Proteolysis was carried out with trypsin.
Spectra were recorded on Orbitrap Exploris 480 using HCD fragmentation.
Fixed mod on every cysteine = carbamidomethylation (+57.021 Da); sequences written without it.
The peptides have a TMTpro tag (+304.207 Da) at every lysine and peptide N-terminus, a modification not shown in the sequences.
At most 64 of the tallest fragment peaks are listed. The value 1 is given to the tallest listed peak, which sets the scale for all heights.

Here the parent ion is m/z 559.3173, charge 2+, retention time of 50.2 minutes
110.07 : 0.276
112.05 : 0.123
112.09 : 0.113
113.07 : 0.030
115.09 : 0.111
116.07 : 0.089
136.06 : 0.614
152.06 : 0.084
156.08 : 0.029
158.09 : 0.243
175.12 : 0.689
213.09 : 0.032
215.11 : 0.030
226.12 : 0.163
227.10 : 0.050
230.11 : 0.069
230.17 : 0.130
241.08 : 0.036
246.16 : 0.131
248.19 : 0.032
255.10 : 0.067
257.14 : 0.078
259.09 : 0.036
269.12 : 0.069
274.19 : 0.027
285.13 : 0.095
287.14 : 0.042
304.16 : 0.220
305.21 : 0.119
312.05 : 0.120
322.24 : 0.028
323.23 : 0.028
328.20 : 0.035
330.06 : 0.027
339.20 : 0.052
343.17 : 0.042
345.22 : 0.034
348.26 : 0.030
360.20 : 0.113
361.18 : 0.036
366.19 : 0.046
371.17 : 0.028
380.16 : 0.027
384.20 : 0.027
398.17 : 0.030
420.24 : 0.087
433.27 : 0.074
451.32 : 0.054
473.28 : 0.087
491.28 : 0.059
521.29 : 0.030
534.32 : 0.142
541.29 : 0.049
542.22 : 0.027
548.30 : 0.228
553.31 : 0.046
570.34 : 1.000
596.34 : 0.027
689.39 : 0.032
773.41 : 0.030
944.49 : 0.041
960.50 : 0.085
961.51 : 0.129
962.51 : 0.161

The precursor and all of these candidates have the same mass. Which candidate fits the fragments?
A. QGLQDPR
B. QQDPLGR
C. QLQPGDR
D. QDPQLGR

Option D. Tally of matched b and y ions: 2 for A, 4 for B, 2 for C and 7 for D.

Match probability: 95%
Labelled peaks: 112.09 is imm. R-NH3; 158.09 is y_1-NH3; 175.12 is y_1; 215.11 is y_2-NH3; 305.21 is whole tag; 328.20 is y_3-NH3; 339.20 is PQL internal; 345.22 is y_3; 433.27 is b_1; 473.28 is y_4; 548.30 is b_2; 553.31 is y_5-NH3; 570.34 is y_5; 773.41 is b_4